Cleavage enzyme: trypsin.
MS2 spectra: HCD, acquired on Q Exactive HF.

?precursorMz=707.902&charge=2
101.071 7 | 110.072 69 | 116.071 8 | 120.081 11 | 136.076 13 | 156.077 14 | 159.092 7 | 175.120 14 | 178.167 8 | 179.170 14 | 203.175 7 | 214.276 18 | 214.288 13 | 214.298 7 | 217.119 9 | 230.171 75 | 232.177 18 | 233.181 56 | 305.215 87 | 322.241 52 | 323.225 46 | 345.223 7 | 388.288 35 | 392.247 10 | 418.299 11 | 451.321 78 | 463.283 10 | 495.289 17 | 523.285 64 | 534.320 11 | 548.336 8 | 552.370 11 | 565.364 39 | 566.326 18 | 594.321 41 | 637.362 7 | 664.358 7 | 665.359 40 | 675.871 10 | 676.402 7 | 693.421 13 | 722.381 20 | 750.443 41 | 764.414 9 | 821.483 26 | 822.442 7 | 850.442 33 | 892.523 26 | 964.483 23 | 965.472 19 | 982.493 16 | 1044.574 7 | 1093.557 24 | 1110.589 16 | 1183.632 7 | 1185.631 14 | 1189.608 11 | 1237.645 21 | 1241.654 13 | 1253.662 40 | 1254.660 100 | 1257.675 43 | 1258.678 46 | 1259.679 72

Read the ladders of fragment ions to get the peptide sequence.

The uncharged mass of the precursor at m/z 707.902 (2+) is 1413.789 Da.

Stepping through the y ions from the C-terminus, beginning from water plus a proton (19.018):
y1 451.321: +432.303 = K(+304.21)
y2 565.364: +114.043 = N
y3 693.421: +128.057 = Q
y4 750.443: +57.022 = G
y5 821.483: +71.040 = A
y6 892.523: +71.040 = A
Mass difference, last y ion to MH+: 522.27 = tentatively A + M(+15.99), or M + S, after taking off the terminal +304.21, order unknown

b ladder as read from the N-terminus, with a proton (1.007) as the base:
b? 523.285: +522.278 = tentatively A + M(+15.99), or M + S, after taking off the terminal +304.21, order unknown
b? 594.321: +71.036 = A
b? 665.359: +71.038 = A
b? 722.381: +57.022 = G
b? 850.442: +128.061 = Q
b? 964.483: +114.041 = N
The gap from the last b ion to the whole peptide (MH+, less water) is 432.30, which corresponds to K(+304.21)

Together the steps give [gap 522.278]AAGQNK(+304.21), with each open stretch written as its mass.

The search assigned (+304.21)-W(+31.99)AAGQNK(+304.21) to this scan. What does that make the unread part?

Gap 522.278 -> (+304.21)-W(+31.99) (522.276)
Calculated mass 1413.786 Da; observed 1413.789 Da.

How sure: probable, 90%
Peak annotations: 101.071 (immonium Q), 159.092 (immonium W), 305.215 (intact tag), 451.321 (y1), 495.289 (a1), 523.285 (b1), 548.336 (y2-NH3), 565.364 (y2), 566.326 (a2), 594.321 (b2), 637.362 (a3), 665.359 (b3), 676.402 (y3-NH3), 693.421 (y3), 722.381 (b4), 750.443 (y4), 821.483 (y5), 822.442 (a5), 850.442 (b5), 892.523 (y6), 964.483 (b6)